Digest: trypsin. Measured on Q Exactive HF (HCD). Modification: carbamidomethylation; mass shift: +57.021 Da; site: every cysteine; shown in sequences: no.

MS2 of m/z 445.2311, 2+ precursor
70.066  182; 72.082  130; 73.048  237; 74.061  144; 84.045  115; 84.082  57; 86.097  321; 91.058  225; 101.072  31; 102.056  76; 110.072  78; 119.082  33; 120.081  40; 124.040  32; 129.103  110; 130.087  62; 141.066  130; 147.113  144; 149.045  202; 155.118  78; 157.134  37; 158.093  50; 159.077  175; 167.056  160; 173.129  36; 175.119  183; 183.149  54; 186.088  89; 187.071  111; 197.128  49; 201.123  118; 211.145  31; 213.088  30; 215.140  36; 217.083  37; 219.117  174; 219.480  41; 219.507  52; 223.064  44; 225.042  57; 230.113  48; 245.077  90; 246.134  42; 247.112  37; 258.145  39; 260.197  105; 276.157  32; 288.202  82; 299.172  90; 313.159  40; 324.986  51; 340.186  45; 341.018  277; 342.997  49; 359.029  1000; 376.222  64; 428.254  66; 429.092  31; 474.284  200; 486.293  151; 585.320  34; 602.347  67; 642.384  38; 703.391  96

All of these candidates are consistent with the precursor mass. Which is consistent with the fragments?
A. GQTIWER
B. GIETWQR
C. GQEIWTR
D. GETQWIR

Choice D, GETQWIR.

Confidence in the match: 0.98
Labelled peaks:
mz,ion
86.10,imm L/I
474.28,y3
175.12,y1
159.08,a2
74.06,imm T
84.05,imm E-H2O
187.07,b2
703.39,y5
288.20,y2
102.06,imm E
602.35,y4
158.09,y1-NH3
585.32,y4-NH3
101.07,imm Q